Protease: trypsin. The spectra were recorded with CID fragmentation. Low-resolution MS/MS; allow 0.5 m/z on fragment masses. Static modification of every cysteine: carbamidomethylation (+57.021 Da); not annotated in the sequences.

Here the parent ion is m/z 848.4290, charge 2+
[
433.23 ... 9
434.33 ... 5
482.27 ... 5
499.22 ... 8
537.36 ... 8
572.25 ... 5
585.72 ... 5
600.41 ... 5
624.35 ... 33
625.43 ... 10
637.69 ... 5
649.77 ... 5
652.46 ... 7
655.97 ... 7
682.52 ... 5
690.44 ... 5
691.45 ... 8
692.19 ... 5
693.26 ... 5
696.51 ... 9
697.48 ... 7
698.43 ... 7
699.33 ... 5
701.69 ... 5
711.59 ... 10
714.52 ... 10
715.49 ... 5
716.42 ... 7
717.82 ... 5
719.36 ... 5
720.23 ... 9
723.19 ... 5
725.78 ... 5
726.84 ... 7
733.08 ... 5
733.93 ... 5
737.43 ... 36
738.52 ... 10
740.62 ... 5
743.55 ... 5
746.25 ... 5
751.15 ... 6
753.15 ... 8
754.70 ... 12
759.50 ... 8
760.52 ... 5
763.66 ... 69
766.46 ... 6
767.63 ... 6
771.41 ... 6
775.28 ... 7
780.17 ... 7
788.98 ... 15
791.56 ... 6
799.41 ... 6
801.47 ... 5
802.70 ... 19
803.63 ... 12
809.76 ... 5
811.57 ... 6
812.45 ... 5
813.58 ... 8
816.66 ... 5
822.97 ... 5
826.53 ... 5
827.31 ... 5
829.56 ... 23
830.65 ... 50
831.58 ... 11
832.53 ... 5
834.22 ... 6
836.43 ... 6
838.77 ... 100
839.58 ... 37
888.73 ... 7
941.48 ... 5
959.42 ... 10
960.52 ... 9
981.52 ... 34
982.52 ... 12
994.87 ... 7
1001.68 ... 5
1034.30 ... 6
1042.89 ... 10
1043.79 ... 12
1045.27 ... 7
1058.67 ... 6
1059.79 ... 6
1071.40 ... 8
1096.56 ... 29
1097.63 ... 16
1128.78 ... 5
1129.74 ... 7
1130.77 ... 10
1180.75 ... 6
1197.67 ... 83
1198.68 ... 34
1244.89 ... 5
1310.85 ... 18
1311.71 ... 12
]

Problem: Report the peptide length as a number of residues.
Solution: It has 15 residues.

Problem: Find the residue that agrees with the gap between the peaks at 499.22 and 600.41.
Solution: The two peaks differ by 101.19; this matches threonine (T), residue mass 101.05.

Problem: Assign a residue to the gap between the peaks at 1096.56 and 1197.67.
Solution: The separation is 101.11, consistent with threonine (T) at residue mass 101.05.

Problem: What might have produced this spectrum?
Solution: GISQITDEDISFSKR (prob. 99%)

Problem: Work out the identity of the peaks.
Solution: 482.27 = b(5)-NH3; 499.22 = b(5); 537.36 = y(4); 600.41 = b(6); 624.35 = y(5); 625.43 = y(5) M+1; 698.43 = b(7)-NH3; 737.43 = y(6); 738.52 = y(6) M+1; 763.66 = y(13)^2+; 827.31 = b(8)-NH3; 941.48 = b(9)-H2O; 959.42 = b(9); 981.52 = y(8); 982.52 = y(8) M+1; 1096.56 = y(9); 1097.63 = y(9) M+1; 1197.67 = y(10); 1198.68 = y(10) M+1

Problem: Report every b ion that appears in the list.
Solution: b5, b6 and b9.

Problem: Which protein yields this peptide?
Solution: Homoserine dehydrogenase (hom, P19582), residues 227 to 241.

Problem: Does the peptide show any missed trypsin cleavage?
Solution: The number of missed sites is 1: after K14.